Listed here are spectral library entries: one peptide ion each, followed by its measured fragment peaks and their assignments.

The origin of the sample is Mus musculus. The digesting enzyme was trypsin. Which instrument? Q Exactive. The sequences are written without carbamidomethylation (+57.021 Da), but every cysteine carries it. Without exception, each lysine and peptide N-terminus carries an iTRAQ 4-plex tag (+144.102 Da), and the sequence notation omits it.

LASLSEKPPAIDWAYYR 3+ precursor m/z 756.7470
m=130.065 i=6; m=136.076 i=20 immonium Y; m=141.102 i=4 internal PA-28; m=145.108 i=67 whole tag; m=158.093 i=6 y1-17; m=159.092 i=14 immonium W; m=169.097 i=8 internal PA; m=173.129 i=3 internal SL-28
m=175.119 i=29 y1; m=185.129 i=4 internal AI; m=195.113 i=3 internal PP; m=201.124 i=3 internal SL; m=206.093 i=5; m=228.183 i=25; m=230.198 i=14 a1; m=254.150 i=7 internal ASL-18
m=258.124 i=7 internal WA; m=258.194 i=24 b1; m=266.150 i=9 internal PPA; m=272.161 i=5 internal ASL; m=282.182 i=3 internal PAI; m=291.215 i=3; m=299.139 i=7 internal YY-28; m=301.199 i=8
m=301.235 i=3 a2; m=302.114 i=4 internal DW; m=305.140 i=3; m=321.156 i=14 y2-17; m=327.134 i=3 internal YY; m=329.231 i=10 b2; m=338.183 i=6 y2; m=351.239 i=6
m=370.257 i=6 internal KP; m=373.151 i=7 internal DWA; m=379.234 i=9 internal PPAI; m=386.252 i=3; m=388.268 i=7 a3; m=397.209 i=11 internal PAID; m=398.252 i=29 b3-18; m=402.247 i=13 internal EK
m=416.263 i=27 b3; m=421.187 i=4 internal WAY; m=430.242 i=5; m=453.259 i=4; m=461.285 i=4; m=471.269 i=5 internal SEK-18; m=484.219 i=9 y3-17; m=486.235 i=3 internal AIDW
m=489.280 i=12 internal SEK; m=494.262 i=23 internal PPAID; m=495.316 i=20; m=499.301 i=3 internal EKP; m=501.246 i=8 y3; m=501.353 i=8 a4; m=508.813 i=3; m=509.313 i=35 b7^2
m=511.337 i=19 b4-18; m=529.347 i=10 b4; m=557.840 i=9 b8^2; m=572.283 i=11 y4; m=574.369 i=3; m=577.787 i=4 y9^2; m=598.370 i=12 b5-18; m=602.364 i=5 internal LSEK
m=616.379 i=10 b5; m=626.313 i=11 y10^2; m=627.889 i=3; m=641.885 i=9 b10^2; m=652.348 i=4; m=654.323 i=3 internal PAIDWA; m=661.401 i=4; m=680.341 i=3 internal PPAIDW
m=689.396 i=11; m=723.385 i=3; m=727.412 i=7 b6-18; m=732.439 i=8; m=741.338 i=4 y5-17; m=742.424 i=3; m=745.424 i=9 b6; m=749.395 i=3
m=751.377 i=5; m=758.363 i=100 y5; m=760.434 i=19; m=762.414 i=8 y11^2; m=766.460 i=3; m=845.523 i=6; m=855.507 i=3; m=856.365 i=3 y6-17
m=870.450 i=4 y13^2; m=873.390 i=17 y6; m=873.518 i=19; m=986.475 i=13 y7; m=1006.026 i=5 y16^2; m=1017.621 i=7 b7; m=1057.511 i=12 y8; m=1062.568 i=5
m=1154.564 i=38 y9; m=1233.606 i=4 y10-18; m=1234.596 i=7 y10-17; m=1251.617 i=74 y10
Reliability: near certain, 99%

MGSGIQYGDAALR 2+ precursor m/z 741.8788
m=101.071 i=4 immonium Q; m=110.071 i=13; m=112.087 i=4 immonium R-17; m=120.081 i=4; m=136.076 i=15 immonium Y; m=138.055 i=5; m=145.108 i=48 whole tag; m=145.114 i=8
m=155.093 i=5; m=156.113 i=5; m=157.108 i=4 y1-18; m=157.134 i=4; m=158.092 i=15 y1-17; m=163.118 i=4; m=175.119 i=72 y1; m=202.130 i=6
m=228.182 i=5; m=230.113 i=8; m=242.150 i=4 internal IQ; m=244.093 i=5 internal GDA; m=245.173 i=5; m=248.154 i=8 a1; m=258.193 i=6; m=271.176 i=17 y2-17
m=273.168 i=19; m=276.150 i=11 b1; m=287.220 i=4; m=288.204 i=6 y2; m=291.215 i=32; m=298.096 i=14; m=299.170 i=6 internal GIQ; m=315.130 i=6 internal GDAA
m=315.216 i=11; m=336.118 i=8 internal YGD; m=342.213 i=8 y3-17; m=348.236 i=7; m=359.240 i=6 y3; m=373.220 i=13; m=392.209 i=8 a3; m=393.171 i=5
m=398.252 i=17; m=402.193 i=11 b3-18; m=411.179 i=9; m=413.249 i=4 y4-17; m=420.203 i=10 b3; m=430.277 i=100 y4; m=446.166 i=5; m=447.150 i=8
m=447.212 i=4; m=449.232 i=4 a4; m=454.278 i=5; m=459.215 i=15 b4-18; m=462.250 i=26; m=477.225 i=44 b4; m=486.307 i=4; m=497.320 i=7
m=499.300 i=4; m=510.251 i=5; m=514.311 i=4; m=518.186 i=7; m=532.321 i=10; m=545.305 i=5 y5; m=551.297 i=6; m=553.299 i=9
m=561.319 i=10; m=562.314 i=24 a5; m=580.383 i=4; m=585.295 i=4 y6-17; m=590.309 i=27 b5; m=602.327 i=15 y6; m=626.386 i=5; m=629.335 i=4
m=630.341 i=4; m=650.373 i=4; m=668.328 i=5; m=678.395 i=22; m=695.386 i=8; m=718.367 i=28 b6; m=724.358 i=5; m=733.375 i=4
m=748.362 i=5 y7-17; m=765.389 i=25 y7; m=787.392 i=4; m=851.445 i=4; m=853.444 i=5; m=876.425 i=12 y8-17; m=877.415 i=4; m=893.447 i=21 y8
m=1006.533 i=7 y9; m=1053.476 i=12 b9; m=1063.552 i=15 y10; m=1124.515 i=5 b10; m=1150.583 i=10 y11; m=1189.596 i=4 y12-18; m=1190.581 i=5 y12-17; m=1195.551 i=4 b11
m=1207.605 i=47 y12; m=1320.638 i=7; m=1321.623 i=5; m=1338.647 i=68
Reliability: near certain, 99%

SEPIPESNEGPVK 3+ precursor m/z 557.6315
m=102.055 i=4 immonium E; m=110.072 i=3; m=127.087 i=5 internal GP-28; m=145.109 i=12 whole tag; m=155.082 i=6 internal GP; m=157.061 i=2; m=158.093 i=2; m=163.118 i=4
m=169.134 i=8; m=174.136 i=3; m=175.119 i=13; m=183.150 i=4; m=185.056 i=4; m=199.072 i=2; m=199.108 i=19 internal EP-28; m=202.083 i=6 internal SN
m=202.130 i=3; m=204.146 i=2 a1; m=216.098 i=2 internal NE-28; m=226.083 i=4 internal NE-18; m=227.103 i=26 internal EP; m=228.183 i=4; m=229.130 i=2; m=232.141 i=8 b1
m=244.093 i=4 internal NE; m=244.172 i=14 y3^2; m=246.156 i=2; m=246.193 i=3; m=272.167 i=3; m=289.213 i=3; m=291.215 i=95 y1; m=296.124 i=9 internal PES-18
m=301.200 i=2; m=313.115 i=2 internal ESN-18; m=314.100 i=4; m=314.135 i=10 internal PES; m=316.175 i=4; m=331.125 i=4 internal ESN; m=333.191 i=4 a2; m=337.187 i=2
m=343.174 i=2 b2-18; m=361.185 i=41 b2; m=370.222 i=3; m=371.120 i=2; m=388.233 i=3; m=390.284 i=27 y2; m=400.267 i=3; m=410.168 i=6
m=411.149 i=3; m=416.238 i=5; m=420.259 i=2; m=427.230 i=9; m=428.178 i=7 internal PESN; m=437.241 i=2 internal EPIP; m=440.227 i=3 b3-18; m=444.233 i=27
m=444.260 i=10; m=445.230 i=3; m=456.233 i=3; m=458.238 i=68 b3; m=476.297 i=2; m=485.334 i=2; m=486.336 i=2; m=487.337 i=43 y3
m=525.317 i=2; m=526.350 i=2 y4-18; m=529.227 i=3; m=529.323 i=7; m=533.272 i=2; m=535.317 i=2; m=539.211 i=2; m=540.196 i=3
m=542.281 i=3 y9-17^2; m=542.361 i=2; m=543.327 i=33 a4; m=544.360 i=58 y4; m=548.817 i=4; m=553.312 i=3 b4-18; m=569.319 i=4; m=571.322 i=100 b4
m=597.216 i=2; m=614.244 i=2 internal PESNEG; m=630.397 i=4; m=655.392 i=10 y5-18; m=670.402 i=10; m=673.402 i=8 y5; m=727.450 i=8; m=769.425 i=2 a6
m=770.419 i=2 y6-17; m=787.446 i=3 y6; m=797.418 i=6 b6; m=839.437 i=2; m=857.451 i=5 y7-17; m=866.441 i=4 b7-18; m=871.504 i=2; m=874.479 i=5 y7
m=912.529 i=6; m=968.479 i=2; m=969.551 i=28; m=986.495 i=3 y8-17
Reliability: near certain, 99%

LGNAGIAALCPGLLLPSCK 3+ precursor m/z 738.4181
m=101.071 i=8; m=102.055 i=8; m=110.071 i=50; m=120.081 i=79; m=133.043 i=18 immonium C(cam); m=136.076 i=59; m=145.109 i=48 whole tag; m=155.082 i=17
m=159.092 i=39; m=163.119 i=8; m=175.119 i=59; m=183.112 i=8; m=199.108 i=17; m=201.123 i=9; m=212.103 i=13; m=227.103 i=33
m=228.097 i=9; m=228.181 i=11; m=233.128 i=25; m=240.171 i=8; m=246.156 i=18; m=258.194 i=11 b1; m=261.123 i=17; m=268.165 i=21
m=276.149 i=13; m=283.140 i=11; m=284.123 i=9; m=291.215 i=100 y1; m=308.173 i=14; m=315.112 i=10; m=327.130 i=14; m=340.132 i=14
m=369.225 i=58; m=371.223 i=13; m=377.196 i=22; m=377.245 i=9; m=378.247 i=95; m=388.268 i=28; m=401.198 i=14; m=404.298 i=36
m=415.194 i=8; m=422.255 i=21; m=451.245 i=15 y2; m=479.715 i=12; m=493.274 i=24; m=496.272 i=33; m=500.296 i=9 b4; m=501.278 i=33
m=517.256 i=12; m=517.383 i=24; m=524.267 i=71; m=535.266 i=11; m=535.340 i=13; m=538.274 i=13 y3; m=542.274 i=9; m=557.317 i=22 b5
m=560.316 i=11; m=570.266 i=20; m=609.355 i=12; m=616.452 i=10; m=620.391 i=10; m=635.332 i=63 y4; m=636.343 i=33; m=637.350 i=39
m=647.330 i=9; m=652.307 i=15; m=657.300 i=12; m=658.304 i=13; m=664.341 i=56; m=670.402 i=26 b6; m=682.336 i=20; m=692.324 i=9
m=720.387 i=24; m=741.371 i=9; m=741.439 i=29 b7; m=748.419 i=14 y5; m=749.428 i=15; m=757.363 i=13; m=761.397 i=12; m=765.389 i=12
m=776.374 i=12; m=786.411 i=54; m=795.420 i=13; m=812.476 i=39 b8; m=848.427 i=20; m=874.482 i=13; m=877.490 i=21; m=925.561 i=18 b9
m=942.577 i=9; m=973.499 i=8; m=976.418 i=18; m=977.419 i=36; m=990.572 i=10; m=999.599 i=12; m=1061.613 i=8; m=1101.631 i=9
m=1106.492 i=9; m=1128.659 i=8 y9; m=1200.712 i=12; m=1331.751 i=16
Reliability: near certain, 99%

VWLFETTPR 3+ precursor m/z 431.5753
m=101.071 i=5; m=102.055 i=7 immonium E; m=103.054 i=2; m=104.053 i=2; m=110.071 i=20; m=112.087 i=2 immonium R-17; m=120.081 i=100 immonium F; m=129.066 i=3
m=130.065 i=3; m=130.086 i=2; m=136.076 i=3; m=140.082 i=3; m=143.118 i=1; m=145.108 i=13 whole tag; m=145.114 i=3; m=157.097 i=2
m=158.092 i=7 y1-17; m=159.091 i=6 immonium W; m=166.061 i=2; m=175.108 i=2 internal TT-28; m=175.119 i=22 y1; m=185.092 i=4 internal TT-18; m=187.086 i=2; m=194.638 i=2
m=195.077 i=2; m=197.128 i=13; m=198.128 i=11; m=199.108 i=4 internal TP; m=201.634 i=2; m=203.102 i=2 internal TT; m=212.139 i=4; m=213.087 i=2
m=216.183 i=6 a1; m=227.102 i=5; m=228.182 i=2; m=230.149 i=2; m=235.119 i=8; m=244.129 i=3; m=244.177 i=17 b1; m=246.124 i=2
m=246.156 i=1; m=249.123 i=2 internal FE-28; m=249.664 i=3; m=255.145 i=27 y2-17; m=257.139 i=6; m=258.177 i=4; m=258.193 i=2; m=260.136 i=1
m=261.203 i=1; m=268.109 i=3; m=268.127 i=2; m=272.171 i=21 y2; m=277.118 i=2 internal FE; m=285.134 i=10; m=291.215 i=12; m=301.198 i=2
m=312.166 i=2; m=318.225 i=4; m=329.193 i=3; m=329.230 i=4; m=337.150 i=2; m=338.134 i=2; m=344.014 i=3; m=345.224 i=2
m=346.151 i=3; m=348.237 i=2; m=355.161 i=7; m=356.192 i=2 y3-17; m=361.025 i=2; m=362.026 i=2; m=373.219 i=8 y3; m=386.266 i=2
m=388.268 i=8; m=402.267 i=2; m=404.266 i=2; m=412.229 i=4; m=414.246 i=1; m=414.320 i=2; m=416.260 i=2; m=438.246 i=2
m=442.315 i=3; m=451.764 i=3; m=456.256 i=2 y4-18; m=474.211 i=2; m=474.266 i=24 y4; m=481.255 i=16; m=509.250 i=12; m=513.314 i=5
m=515.348 i=9 a3; m=541.272 i=3; m=543.341 i=21 b3; m=559.284 i=3; m=567.288 i=3; m=578.315 i=2; m=585.299 i=12 y5-18; m=603.310 i=17 y5
m=662.403 i=3; m=707.352 i=3; m=732.369 i=2 y6-18; m=750.378 i=4 y6
Reliability: near certain, 99%

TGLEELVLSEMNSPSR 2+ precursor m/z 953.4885
m=100.949 i=18; m=104.053 i=37 immonium M; m=107.125 i=17; m=110.071 i=22; m=112.339 i=18; m=113.559 i=18; m=120.081 i=46; m=121.924 i=23
m=122.158 i=21; m=130.879 i=19; m=132.461 i=18; m=136.076 i=26; m=145.109 i=47 whole tag; m=147.592 i=20; m=149.515 i=21; m=149.574 i=22
m=149.584 i=40; m=149.593 i=32; m=149.604 i=55; m=149.614 i=100; m=149.647 i=77; m=149.657 i=44; m=149.668 i=37; m=149.678 i=32
m=149.687 i=19; m=163.159 i=22; m=166.817 i=23; m=175.119 i=90 y1; m=188.151 i=26; m=200.599 i=24; m=216.146 i=42; m=246.157 i=44 b1
m=291.215 i=40; m=303.178 i=32 b2; m=342.176 i=41 y3-17; m=350.533 i=30; m=388.267 i=83 a3; m=404.207 i=53; m=416.262 i=67 b3; m=420.204 i=41
m=425.735 i=27; m=434.209 i=24; m=448.067 i=24; m=450.727 i=35; m=507.652 i=29; m=508.250 i=26; m=545.305 i=85 b4; m=564.316 i=45
m=565.313 i=49; m=579.589 i=29; m=631.277 i=30; m=674.349 i=91 b5; m=682.321 i=40; m=787.435 i=76 b6; m=1020.479 i=63 y9; m=1119.549 i=39 y10
m=1120.538 i=36; m=1127.545 i=32; m=1232.614 i=36; m=1640.241 i=37
Reliability: near certain, 99%